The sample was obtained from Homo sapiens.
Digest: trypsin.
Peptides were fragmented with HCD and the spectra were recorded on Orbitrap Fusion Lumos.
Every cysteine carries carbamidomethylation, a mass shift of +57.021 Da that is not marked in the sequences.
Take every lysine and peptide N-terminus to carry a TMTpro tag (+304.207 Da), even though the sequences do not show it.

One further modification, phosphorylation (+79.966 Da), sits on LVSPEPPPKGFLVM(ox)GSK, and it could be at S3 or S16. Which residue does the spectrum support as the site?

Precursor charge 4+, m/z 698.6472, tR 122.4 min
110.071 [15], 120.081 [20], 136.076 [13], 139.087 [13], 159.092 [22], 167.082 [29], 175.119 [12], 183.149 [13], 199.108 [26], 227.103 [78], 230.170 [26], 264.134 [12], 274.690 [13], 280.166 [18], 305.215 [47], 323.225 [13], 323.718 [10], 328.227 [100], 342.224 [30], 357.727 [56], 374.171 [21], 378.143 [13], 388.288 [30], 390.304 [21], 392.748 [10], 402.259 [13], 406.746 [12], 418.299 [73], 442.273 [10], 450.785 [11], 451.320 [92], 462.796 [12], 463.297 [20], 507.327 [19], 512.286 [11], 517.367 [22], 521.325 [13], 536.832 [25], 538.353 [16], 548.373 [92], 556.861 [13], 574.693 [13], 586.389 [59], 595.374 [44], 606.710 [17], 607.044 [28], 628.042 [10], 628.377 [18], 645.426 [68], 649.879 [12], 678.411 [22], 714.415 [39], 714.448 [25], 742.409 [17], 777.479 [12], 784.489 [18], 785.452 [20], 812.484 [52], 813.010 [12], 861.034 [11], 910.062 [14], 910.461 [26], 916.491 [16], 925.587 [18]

The site is S3, that is, LVS(ph)PEPPPKGFLVM(ox)GSK. S3 fits y3 at 595.374, y4 at 742.409 and b5 at 910.461; the alternative, S16, fails to.

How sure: 99%
Assigned peaks: 120.081 [Imm-F] | 305.215 [whole tag] | 390.304 [a1] | 418.299 [b1] | 451.320 [y1] | 517.367 [b2] | 521.325 [y2-NH3] | 538.353 [y2] | 586.389 [b3-H3PO4] | 595.374 [y3] | 628.042 [y12 3+] | 628.377 [y12 3+ isotope] | 678.411 [y4-CH4SO] | 742.409 [y4] | 777.479 [y5-CH4SO] | 812.484 [b5-H3PO4] | 910.461 [b5]